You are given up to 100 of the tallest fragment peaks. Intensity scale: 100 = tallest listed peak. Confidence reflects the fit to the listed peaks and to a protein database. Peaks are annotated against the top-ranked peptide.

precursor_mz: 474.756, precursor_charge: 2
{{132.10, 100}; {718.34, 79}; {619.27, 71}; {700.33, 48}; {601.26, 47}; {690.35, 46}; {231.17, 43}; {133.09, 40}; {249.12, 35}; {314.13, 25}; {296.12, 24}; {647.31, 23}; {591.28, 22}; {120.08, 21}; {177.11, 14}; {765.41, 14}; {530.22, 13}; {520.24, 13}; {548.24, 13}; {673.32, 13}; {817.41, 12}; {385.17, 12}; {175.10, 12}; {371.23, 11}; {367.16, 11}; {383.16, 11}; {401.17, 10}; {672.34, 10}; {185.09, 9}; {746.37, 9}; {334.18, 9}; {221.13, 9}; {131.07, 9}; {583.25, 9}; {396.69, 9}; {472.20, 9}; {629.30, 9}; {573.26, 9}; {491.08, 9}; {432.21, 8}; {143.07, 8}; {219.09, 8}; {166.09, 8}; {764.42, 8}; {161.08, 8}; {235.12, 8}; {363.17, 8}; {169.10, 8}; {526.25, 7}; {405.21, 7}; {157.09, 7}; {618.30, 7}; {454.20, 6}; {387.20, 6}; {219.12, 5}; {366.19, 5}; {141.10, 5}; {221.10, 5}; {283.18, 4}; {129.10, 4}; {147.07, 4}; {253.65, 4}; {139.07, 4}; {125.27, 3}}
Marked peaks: y1 132.10 | b7 718.34 | b6 619.27 | b7-H2O 700.33 | b6-H2O 601.26 | y2 231.17 | internal PSE 314.13 | internal PSE-H2O 296.12 | internal PSESFV 647.31 | a6 591.28 | imm(F) 120.08 | internal PSESF 548.24 | b8 817.41 | b4 385.17 | b4-H2O 367.16 | internal PSES 401.17 | internal PS 185.09 | internal SFV 334.18 | b5 472.20 | b2 169.10 | b5-H2O 454.20 | a2 141.10
Top hit: APSESFVVL
Conf.: confident
Explained intensity: 58%
Bonds covered: 6 of 8
Taxon: Homo sapiens

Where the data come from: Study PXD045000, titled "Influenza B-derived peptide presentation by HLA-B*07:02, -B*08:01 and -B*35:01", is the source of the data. Sample: Homo sapiens. Sample details: strain: C1R.B*07:02; material: B-lymphoblastoid cells; genotype: transfected with HLA-B*07:02; treatment: uninfected; extract: HLA class I peptides immunopurified with W6/32 antibody; fraction: pool 4. The samples were not digested with a protease. The measurements were made on Q Exactive.